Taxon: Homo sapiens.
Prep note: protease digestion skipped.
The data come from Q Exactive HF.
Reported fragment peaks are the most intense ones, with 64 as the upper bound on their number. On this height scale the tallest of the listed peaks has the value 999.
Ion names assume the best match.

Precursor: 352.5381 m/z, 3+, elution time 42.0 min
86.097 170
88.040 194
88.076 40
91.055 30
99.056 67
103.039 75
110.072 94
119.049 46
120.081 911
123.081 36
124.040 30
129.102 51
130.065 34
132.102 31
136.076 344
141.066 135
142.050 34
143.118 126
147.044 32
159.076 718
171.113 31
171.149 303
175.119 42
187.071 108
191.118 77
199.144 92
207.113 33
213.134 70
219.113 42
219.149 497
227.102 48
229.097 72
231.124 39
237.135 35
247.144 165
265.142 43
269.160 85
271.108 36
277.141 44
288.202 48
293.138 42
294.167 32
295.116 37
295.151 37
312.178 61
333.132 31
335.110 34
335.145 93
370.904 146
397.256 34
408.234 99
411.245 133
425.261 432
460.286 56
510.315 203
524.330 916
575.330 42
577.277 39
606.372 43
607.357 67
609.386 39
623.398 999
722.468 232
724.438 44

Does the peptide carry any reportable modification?
No, none.

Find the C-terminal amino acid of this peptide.
Leucine or isoleucine, L/I.

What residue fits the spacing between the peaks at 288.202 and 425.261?
The residue mass of histidine (H) is 137.059, which matches the gap of 137.059.

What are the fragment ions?
- 86.10: imm L/I
- 88.04: a1
- 110.07: imm H
- 120.08: imm F
- 132.10: y1
- 159.08: a2
- 171.15: VV-28 internal
- 187.07: b2
- 191.12: AF-28 internal
- 199.14: VV internal
- 213.13: y3^2
- 219.11: AF internal
- 219.15: FV-28 internal
- 237.14: VH internal
- 247.14: FV internal
- 288.20: y2
- 294.17: HR internal
- 408.23: y3-17
- 425.26: y3
- 524.33: y4
- 606.37: y5-17
- 623.40: y5
- 722.47: y6

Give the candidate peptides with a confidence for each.
DAFVVVHRI
Confidence: high
Could also be: -

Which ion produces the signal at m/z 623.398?
The signal at m/z 623.398 corresponds to y5, namely the last 5 residues (VVHRI), charge 1+.